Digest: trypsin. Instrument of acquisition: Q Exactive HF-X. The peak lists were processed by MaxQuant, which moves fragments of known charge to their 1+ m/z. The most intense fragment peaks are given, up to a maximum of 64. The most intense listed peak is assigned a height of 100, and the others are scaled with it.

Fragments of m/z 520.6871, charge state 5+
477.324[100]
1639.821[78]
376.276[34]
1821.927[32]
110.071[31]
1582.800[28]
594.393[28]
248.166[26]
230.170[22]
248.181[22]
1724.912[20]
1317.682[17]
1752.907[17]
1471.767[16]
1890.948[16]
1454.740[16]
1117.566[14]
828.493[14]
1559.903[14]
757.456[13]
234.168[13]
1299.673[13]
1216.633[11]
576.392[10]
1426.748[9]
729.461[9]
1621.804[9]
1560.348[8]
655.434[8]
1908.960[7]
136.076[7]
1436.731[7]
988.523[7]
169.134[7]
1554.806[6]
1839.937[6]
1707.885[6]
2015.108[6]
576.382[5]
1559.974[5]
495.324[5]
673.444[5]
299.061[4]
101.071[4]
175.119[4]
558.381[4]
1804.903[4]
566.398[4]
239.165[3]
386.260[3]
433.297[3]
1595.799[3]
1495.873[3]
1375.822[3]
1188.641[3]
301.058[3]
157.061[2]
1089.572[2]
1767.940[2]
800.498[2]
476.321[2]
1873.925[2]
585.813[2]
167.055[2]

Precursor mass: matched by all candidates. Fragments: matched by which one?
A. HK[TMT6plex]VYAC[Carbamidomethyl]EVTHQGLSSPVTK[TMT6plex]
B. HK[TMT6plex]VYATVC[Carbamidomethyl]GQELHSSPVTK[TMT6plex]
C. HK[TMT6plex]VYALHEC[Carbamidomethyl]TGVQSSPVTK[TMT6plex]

A, HK[TMT6plex]VYAC[Carbamidomethyl]EVTHQGLSSPVTK[TMT6plex]. Matched fragment ions of the b and y series: 19 for A, 13 for B and 12 for C.

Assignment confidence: 0.99
Assigned peaks: Q immonium = 101.071, H immonium = 110.071, Y immonium = 136.076, whole tag = 230.170, y2++ = 239.165, b2++ = 248.166, y1 = 376.276, y2 = 477.324, b2 = 495.324, y3-H2O = 558.381, a3 = 566.398, b3-H2O = 576.382, y3 = 576.392, b3 = 594.393, y4-H2O = 655.434, y4 = 673.444, a4 = 729.461, b4 = 757.456, a5 = 800.498, b5 = 828.493, b6 = 988.523, a7 = 1089.572, b7 = 1117.566, a8 = 1188.641, b8 = 1216.633, b9-H2O = 1299.673, b9 = 1317.682, a10 = 1426.748, b10-H2O = 1436.731, b10 = 1454.740, a11 = 1554.806, b11 = 1582.800, b12-H2O = 1621.804, b12 = 1639.821, a13 = 1724.912, b13 = 1752.907, b14-H2O = 1821.927, b14 = 1839.937, b15-H2O = 1908.960